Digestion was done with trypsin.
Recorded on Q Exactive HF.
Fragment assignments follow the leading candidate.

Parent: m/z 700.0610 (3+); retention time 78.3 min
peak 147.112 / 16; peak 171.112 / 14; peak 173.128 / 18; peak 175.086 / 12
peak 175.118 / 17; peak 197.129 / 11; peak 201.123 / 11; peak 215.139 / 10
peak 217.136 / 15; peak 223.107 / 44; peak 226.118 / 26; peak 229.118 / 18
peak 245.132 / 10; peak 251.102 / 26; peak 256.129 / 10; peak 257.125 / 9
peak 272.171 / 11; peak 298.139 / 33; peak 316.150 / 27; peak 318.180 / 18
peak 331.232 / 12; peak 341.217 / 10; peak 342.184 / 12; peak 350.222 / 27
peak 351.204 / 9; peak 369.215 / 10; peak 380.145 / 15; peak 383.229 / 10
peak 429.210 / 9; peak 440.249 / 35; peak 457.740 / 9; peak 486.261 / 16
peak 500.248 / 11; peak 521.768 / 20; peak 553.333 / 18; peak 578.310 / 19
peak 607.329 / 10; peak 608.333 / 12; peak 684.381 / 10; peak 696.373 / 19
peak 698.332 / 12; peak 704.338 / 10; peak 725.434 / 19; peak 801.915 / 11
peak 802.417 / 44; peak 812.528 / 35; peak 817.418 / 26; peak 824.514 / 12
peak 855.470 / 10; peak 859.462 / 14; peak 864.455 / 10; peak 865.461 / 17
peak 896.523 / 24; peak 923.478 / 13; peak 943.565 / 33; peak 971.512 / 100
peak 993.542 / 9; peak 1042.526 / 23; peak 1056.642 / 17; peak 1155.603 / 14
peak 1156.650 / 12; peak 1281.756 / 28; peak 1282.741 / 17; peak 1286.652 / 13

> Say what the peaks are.
147.11 [y1], 331.23 [y3], 350.22 [y7++], 812.53 [y8], 943.57 [y9], 1056.64 [y10], 1281.76 [y12], 171.11 [b2], 318.18 [b3], 817.42 [b8], 457.74 [b9++], 1042.53 [b10], 521.77 [b10++], 1155.60 [b11], 578.31 [b11++], 1286.65 [b12], 341.22 [y7-H2O++], 256.13 [int. PSA], 342.18 [int. MIP], 369.22 [int. IPSA], 429.21 [int. GNKE], 440.25 [int. PSAIA], 553.33 [int. PSAIAI]

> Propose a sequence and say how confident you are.
LGFAGNKEPQLMIPSAIAIK
Est. probability: 99%

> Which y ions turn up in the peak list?
y1, y3, y7, y8, y9, y10 and y12.

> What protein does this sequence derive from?
Actin-related protein 3 (100124233, A0A7M7HC94), residues 18 to 37.

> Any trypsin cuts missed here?
Yes: after K7 (1 in all).

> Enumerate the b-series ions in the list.
b2, b3, b8, b9, b10, b11 and b12.